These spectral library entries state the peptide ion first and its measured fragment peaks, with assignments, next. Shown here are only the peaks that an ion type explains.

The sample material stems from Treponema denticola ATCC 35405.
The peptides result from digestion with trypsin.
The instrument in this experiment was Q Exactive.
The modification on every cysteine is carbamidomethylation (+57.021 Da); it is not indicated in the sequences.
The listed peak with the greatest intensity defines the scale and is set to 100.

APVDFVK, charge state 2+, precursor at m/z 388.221
120.0809	97 = imm(F)
129.1023	100 = y1-H2O
130.0863	68 = y1-NH3
141.1023	50 = a2
147.1129	96 = y1
169.0973	24 = b2
169.1337	83 = internal PV-CO
187.1075	6 = internal VD-CO
197.1284	27 = internal PV
215.1027	18 = internal VD
219.1493	14 = internal FV-CO
228.1705	9 = y2-H2O
229.1535	3 = y2-NH3
235.1065	17 = internal DF-CO
246.1813	43 = y2
247.1442	5 = internal FV
263.1026	38 = internal DF
312.1554	79 = internal PVD
352.7027	52 = y6++
362.1710	62 = internal VDF
383.1937	2 = b4
393.2495	34 = y3
459.2236	49 = internal PVDF
461.2415	4 = internal VDFV
491.2513	4 = y4-NH3
508.2767	55 = y4
558.2930	5 = internal PVDFV
607.3452	69 = y5
704.3991	12 = y6
Confidence in the match: 99%

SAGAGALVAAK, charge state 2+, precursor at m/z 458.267
129.1023	100 = y1-H2O
130.0861	19 = y1-NH3
131.0815	73 = a2
147.1128	26 = y1
159.0765	33 = b2
186.0872	6 = internal GAG
201.1229	6 = y2-NH3
216.0979	23 = b3
218.1499	11 = y2
242.1497	11 = internal GAL
257.1247	9 = internal AGAG
271.1768	4 = y3-H2O
284.1957	5 = internal ALV
289.1848	16 = y3
313.1873	5 = internal AGAL
388.2559	10 = y4
501.3379	7 = y5
629.3995	11 = y7
757.4575	9 = y9
Confidence in the match: 99%